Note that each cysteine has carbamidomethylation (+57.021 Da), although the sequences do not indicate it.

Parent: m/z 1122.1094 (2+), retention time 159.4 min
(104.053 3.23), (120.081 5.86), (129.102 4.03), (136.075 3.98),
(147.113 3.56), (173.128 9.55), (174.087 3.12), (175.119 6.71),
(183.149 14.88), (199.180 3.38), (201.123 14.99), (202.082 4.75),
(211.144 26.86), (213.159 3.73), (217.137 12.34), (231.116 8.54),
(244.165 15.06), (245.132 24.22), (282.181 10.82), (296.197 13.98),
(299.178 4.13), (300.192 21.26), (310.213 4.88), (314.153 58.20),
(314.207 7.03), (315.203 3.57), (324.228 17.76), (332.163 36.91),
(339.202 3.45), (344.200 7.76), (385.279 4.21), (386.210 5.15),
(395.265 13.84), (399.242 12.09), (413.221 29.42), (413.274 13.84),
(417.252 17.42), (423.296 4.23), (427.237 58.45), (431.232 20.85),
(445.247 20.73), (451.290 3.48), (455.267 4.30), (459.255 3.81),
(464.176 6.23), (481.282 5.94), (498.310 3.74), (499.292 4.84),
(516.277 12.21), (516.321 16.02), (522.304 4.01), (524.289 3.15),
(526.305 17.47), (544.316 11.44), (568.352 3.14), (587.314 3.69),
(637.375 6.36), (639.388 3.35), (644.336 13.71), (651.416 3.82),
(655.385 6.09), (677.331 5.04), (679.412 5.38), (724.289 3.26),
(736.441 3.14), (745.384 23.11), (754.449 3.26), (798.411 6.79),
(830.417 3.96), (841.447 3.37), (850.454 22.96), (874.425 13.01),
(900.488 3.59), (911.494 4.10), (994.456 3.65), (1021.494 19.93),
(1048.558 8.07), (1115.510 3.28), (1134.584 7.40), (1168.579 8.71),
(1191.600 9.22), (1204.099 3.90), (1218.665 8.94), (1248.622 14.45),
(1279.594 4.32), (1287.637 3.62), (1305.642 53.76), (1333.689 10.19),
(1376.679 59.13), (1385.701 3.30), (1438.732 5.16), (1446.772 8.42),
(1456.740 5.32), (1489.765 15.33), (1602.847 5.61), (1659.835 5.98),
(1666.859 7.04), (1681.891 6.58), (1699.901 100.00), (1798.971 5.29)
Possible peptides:
1) MLSIVPLLAGGGLFETGAGGSAPK (0.99)
Modified residues: none
Theoretical neutral mass: 2242.2031 Da
Bonds covered: 21 of 23
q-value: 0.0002
Stretches of unproven order: M1-L2, G20-S21
Annotated peaks: 104.053 imm M, 120.081 imm F, 129.102 y1-H2O, 147.113 y1, 173.128 LS-CO internal, 183.149 PL-CO internal, 201.123 LS internal, 202.082 GGS internal, 211.144 PL internal, 213.159 IV internal, 217.137 a2, 244.165 y2, 245.132 b2, 282.181 SIV-H2O internal, 296.197 LSI-H2O internal, 300.192 SIV internal, 310.213 IVP internal, 314.153 b3-H2O, 314.207 LSI internal, 315.203 y3, 324.228 PLL internal, 332.163 b3, 395.265 PLLA internal, 413.274 LSIV internal, 417.252 a4, 423.296 IVPL internal, 427.237 b4-H2O, 445.247 b4, 459.255 y5, 516.277 y6, 516.321 a5, 526.305 b5-H2O, 544.316 b5, 587.314 y7, 644.336 y8, 736.441 b7-H2O, 745.384 y9, 754.449 b7, 841.447 y19-H2O++, 850.454 y19++, 874.425 y10, 1021.494 y11, 1134.584 y12, 1191.600 y13, 1248.622 y14, 1287.637 y15-H2O, 1305.642 y15, 1376.679 y16, 1489.765 y17, 1602.847 y18, 1681.891 y19-H2O, 1699.901 y19, 1798.971 y20

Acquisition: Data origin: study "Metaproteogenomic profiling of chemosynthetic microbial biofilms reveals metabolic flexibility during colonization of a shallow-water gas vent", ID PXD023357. Metaproteogenomic study of filamentous chemosynthetic microbial biofilms at a shallow-water CO2/H2S gas vent, comparing a young biofilm (grown 4 days on glass slides) with an established filament community on rocks. One sample of each stage was analysed by label-free metaproteomics, with metagenomes used for protein identification. The sample: organism: microbial mat metagenome (Epsilon- and Gammaproteobacteria); material: filamentous microbial biofilm; setting: shallow-water marine gas vent, about 3 m depth; extract: total protein, Laemmli buffer and urea, in-gel trypsin digest; method: label-free nanoLC-MS/MS, C18, Q Exactive HF, data-dependent acquisition. Proteins were subjected to digestion with trypsin.